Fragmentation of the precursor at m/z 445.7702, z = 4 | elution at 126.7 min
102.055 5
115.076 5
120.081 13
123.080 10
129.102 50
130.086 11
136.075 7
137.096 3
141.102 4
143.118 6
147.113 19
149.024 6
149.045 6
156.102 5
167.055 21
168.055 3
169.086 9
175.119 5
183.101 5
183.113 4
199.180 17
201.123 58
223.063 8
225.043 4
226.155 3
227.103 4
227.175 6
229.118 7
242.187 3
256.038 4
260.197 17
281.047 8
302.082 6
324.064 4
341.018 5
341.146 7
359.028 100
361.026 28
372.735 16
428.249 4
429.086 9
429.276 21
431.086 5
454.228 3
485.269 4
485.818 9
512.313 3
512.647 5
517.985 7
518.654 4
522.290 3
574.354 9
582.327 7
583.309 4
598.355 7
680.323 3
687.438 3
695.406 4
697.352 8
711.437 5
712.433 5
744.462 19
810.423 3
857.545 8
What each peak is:
147.113: y1
260.197: y2
574.354: y5
687.438: y6
744.462: y7
372.735: y7++
857.545: y8
429.276: y8++
485.818: y9++
712.433: y13++
517.985: y14+++
229.118: b2
583.309: b5
697.352: b6
129.102: y1-H2O
130.086: y1-NH3
242.187: y2-H2O
428.249: y4-H2O
680.323: b6-NH3
201.123: a2
341.146: internal PEN
454.228: internal PENL
102.055: immonium E
Peptide call: DIKPENLLLGLKGELK [0.99]
Modified residues: none | Monoisotopic mass: 1779.0506 Da | Error: +0.6 ppm | Matched intensity: 44% | Cleavages seen: 11 of 15 | Protein match: Aurora kinase B (AURKB, Q96GD4) | Residues: 200-215 | Taxon: Homo sapiens | Observed mass: 1779.052 Da

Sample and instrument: The biological source of the sample is Homo sapiens. Experimental condition: strain: primary erythroid progenitor (CFU-E) cells; material: whole cell lysate; clinical group: healthy donor; treatment: unstimulated, growth factor deprived; method: label-free LC-MS/MS, Q Exactive. Proteolytic enzyme: trypsin. Fragmentation was done with HCD.